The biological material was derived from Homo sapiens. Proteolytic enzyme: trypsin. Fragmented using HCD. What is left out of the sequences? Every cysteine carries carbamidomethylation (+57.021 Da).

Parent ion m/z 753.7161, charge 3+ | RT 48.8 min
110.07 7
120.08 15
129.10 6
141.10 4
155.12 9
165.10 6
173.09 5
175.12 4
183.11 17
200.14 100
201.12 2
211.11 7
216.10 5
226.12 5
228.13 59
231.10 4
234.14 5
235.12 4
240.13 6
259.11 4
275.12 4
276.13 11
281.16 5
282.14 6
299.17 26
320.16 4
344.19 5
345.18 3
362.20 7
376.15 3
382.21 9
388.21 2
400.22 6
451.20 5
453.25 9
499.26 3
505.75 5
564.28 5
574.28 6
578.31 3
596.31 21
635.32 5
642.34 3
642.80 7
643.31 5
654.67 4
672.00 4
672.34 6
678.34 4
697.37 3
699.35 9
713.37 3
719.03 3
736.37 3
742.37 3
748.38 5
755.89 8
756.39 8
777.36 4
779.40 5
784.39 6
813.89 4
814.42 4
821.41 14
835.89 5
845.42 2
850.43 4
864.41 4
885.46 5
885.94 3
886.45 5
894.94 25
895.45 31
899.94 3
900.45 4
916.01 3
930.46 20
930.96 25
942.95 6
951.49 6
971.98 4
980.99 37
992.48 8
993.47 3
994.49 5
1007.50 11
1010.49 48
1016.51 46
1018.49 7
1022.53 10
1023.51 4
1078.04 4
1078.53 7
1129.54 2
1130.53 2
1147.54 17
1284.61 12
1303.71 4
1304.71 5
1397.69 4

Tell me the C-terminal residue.
K = lysine.

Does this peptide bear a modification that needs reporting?
Negative.

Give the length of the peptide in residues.
The peptide has 20 residues.

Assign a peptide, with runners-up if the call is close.
NLATAFMIIHHPESTPHQSK
How sure: 0.99

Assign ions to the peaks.
- 234.14: y2
- 362.20: y3
- 499.26: y4
- 596.31: y5
- 697.37: y6
- 784.39: y7
- 1010.49: y9
- 505.75: y9 2+
- 1147.54: y10
- 574.28: y10 2+
- 1284.61: y11
- 642.80: y11 2+
- 1397.69: y12
- 699.35: y12 2+
- 755.89: y13 2+
- 821.41: y14 2+
- 894.94: y15 2+
- 930.46: y16 2+
- 980.99: y17 2+
- 1016.51: y18 2+
- 228.13: b2
- 299.17: b3
- 400.22: b4
- 129.10: y1-H2O
- 344.19: y3-H2O
- 345.18: y3-NH3
- 173.09: y3-NH3 2+
- 578.31: y5-H2O
- 992.48: y9-H2O
- 993.47: y9-NH3
- 1129.54: y10-H2O
- 1130.53: y10-NH3
- 885.94: y15-H2O 2+
- 971.98: y17-H2O 2+
- 1007.50: y18-H2O 2+
- 211.11: b2-NH3
- 281.16: b3-H2O
- 282.14: b3-NH3
- 382.21: b4-H2O
- 453.25: b5-H2O
- 845.42: b8-NH3
- 200.14: a2
- 216.10: int. QS
- 235.12: int. HP
- 275.12: int. HH
- 320.16: int. TAF
- 388.21: int. IHH
- 451.20: int. TAFM
- 110.07: immonium H
- 120.08: immonium F
- 756.39: y13 2+ isotope
- 895.45: y15 2+ isotope
- 930.96: y16 2+ isotope

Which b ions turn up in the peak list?
b2, b3 and b4.

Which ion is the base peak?
m/z 200.14, ion a2, the first 2 residues (NL), charge 1+, minus CO.

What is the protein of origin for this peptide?
Beta-taxilin (TXLNB, Q8N3L3), residues 502 to 521.

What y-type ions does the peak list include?
y2, y3, y4, y5, y6, y7, y9, y10, y11, y12, y13, y14, y15, y16, y17 and y18.